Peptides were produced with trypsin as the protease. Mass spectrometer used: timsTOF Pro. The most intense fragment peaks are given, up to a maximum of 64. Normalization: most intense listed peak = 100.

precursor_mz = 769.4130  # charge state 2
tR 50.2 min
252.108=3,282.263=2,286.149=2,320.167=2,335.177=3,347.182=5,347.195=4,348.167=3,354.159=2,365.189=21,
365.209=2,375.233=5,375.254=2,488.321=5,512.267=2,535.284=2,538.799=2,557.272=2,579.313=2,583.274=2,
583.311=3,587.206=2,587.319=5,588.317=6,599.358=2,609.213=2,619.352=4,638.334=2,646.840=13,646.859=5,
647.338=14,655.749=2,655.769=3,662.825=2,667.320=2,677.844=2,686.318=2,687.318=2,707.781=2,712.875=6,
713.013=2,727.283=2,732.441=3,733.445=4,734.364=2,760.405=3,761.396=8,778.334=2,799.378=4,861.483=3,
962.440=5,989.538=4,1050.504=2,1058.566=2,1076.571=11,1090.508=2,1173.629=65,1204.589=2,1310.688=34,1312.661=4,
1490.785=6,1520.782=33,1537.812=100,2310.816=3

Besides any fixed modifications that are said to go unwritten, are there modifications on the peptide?
No, none.

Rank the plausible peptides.
LNHPSQELMLSLR
Reliability: very high

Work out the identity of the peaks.
375.233: y3 +SLR, 488.321: y4 +L, 619.352: y5 +M, 732.441: y6 +L, 861.483: y7 +E, 989.538: y8 +Q, 1076.571: y9 +S, 538.799: y9++, 1173.629: y10 +P, 587.319: y10++, 1310.688: y11 +H, 712.875: y12++ +N, 365.189: b3 +LNH, 1050.504: b9, 1058.566: y9-H2O, 646.840: y11-H2O++, 647.338: y11-NH3++, 347.182: b3-H2O, 348.167: b3-NH3, 760.405: parent-H2O++, 1537.812: parent, 252.108: internal NH, 686.318: internal PSQELM
Likely also present: AVYLQYTDATYTK [z=2] - 512.267: y4, 583.311: y5, 799.378: y7, 962.440: y8, 1090.508: y9